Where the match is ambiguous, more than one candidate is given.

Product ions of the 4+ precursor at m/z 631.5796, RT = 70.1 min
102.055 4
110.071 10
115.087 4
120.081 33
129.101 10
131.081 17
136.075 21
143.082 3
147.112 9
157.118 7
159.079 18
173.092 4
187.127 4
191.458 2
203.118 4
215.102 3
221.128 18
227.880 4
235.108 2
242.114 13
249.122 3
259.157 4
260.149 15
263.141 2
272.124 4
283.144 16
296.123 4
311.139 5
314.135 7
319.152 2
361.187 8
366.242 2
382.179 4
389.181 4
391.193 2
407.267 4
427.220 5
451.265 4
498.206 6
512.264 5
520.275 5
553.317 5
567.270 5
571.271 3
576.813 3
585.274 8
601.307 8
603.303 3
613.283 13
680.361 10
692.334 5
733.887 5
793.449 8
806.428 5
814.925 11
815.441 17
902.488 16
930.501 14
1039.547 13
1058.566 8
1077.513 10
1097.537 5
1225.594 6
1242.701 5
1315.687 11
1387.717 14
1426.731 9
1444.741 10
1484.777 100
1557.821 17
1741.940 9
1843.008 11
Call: FYAAEVTLALEYLHSHNIIYR 99%
Mods: none; Molecular formula: C119H175N29O32; Calculated mass: 2522.2958 Da; Precursor mass error: -2.6 ppm; Intensity explained: 52%; Bond coverage: 13 of 20; Neutral mass: 2522.289 Da
Peak annotations: immonium E 102.055, immonium H 110.071, internal AA-CO 115.087, immonium F 120.081, immonium Y 136.075, internal AA 143.082, internal YA 235.108, internal AAE 272.124, a2 283.144, b2 311.139, b3 382.179, y3 451.265, y8++ 520.275, y9++ 576.813, y13-NH3++ 806.428, y13++ 814.925, y6 815.441, y7 902.488, y8 1039.547, y10 1315.687, y11-H2O 1426.731, y11 1444.741, b13 1484.777, y12 1557.821, y14 1741.940, y15 1843.008

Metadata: Protease for the digest: trypsin.